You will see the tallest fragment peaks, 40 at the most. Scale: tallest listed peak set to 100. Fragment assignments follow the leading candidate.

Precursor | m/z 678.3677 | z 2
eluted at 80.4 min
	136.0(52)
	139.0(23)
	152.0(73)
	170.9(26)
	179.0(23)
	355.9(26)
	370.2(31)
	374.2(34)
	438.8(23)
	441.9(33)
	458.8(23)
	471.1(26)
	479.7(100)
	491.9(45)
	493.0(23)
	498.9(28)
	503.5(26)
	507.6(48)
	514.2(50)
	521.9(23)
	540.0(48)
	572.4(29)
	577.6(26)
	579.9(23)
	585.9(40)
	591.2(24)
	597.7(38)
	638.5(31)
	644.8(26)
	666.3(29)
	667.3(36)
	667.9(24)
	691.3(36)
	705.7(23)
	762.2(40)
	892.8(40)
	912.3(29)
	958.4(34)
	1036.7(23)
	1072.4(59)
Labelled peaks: y3 +AQR = 374.2, y7 = 762.2, y9 +PV = 958.4, y9^2+ = 479.7, y11 +GG = 1072.4, b2 +GI = 170.9
Leading candidate: GILGGPVSDSVAQR (highly likely)
Mods: none; Monoisotopic mass: 1354.7205 Da; Share of listed intensity explained: 21%; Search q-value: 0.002; Order taken from the database: G1-I2, P6-V7, S8-V11, A12-R14

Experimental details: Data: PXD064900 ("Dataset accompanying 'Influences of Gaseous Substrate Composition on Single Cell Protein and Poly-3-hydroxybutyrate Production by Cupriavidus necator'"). The material is from Cupriavidus necator H16. Sample conditions: strain: H16 (ATCC 17699); material: cell pellet; medium: defined minimal medium DSM 55 modified. Protein cleavage by trypsin. MS used: Orbitrap Fusion Lumos. MS2 resolution: low (0.5 m/z tolerance).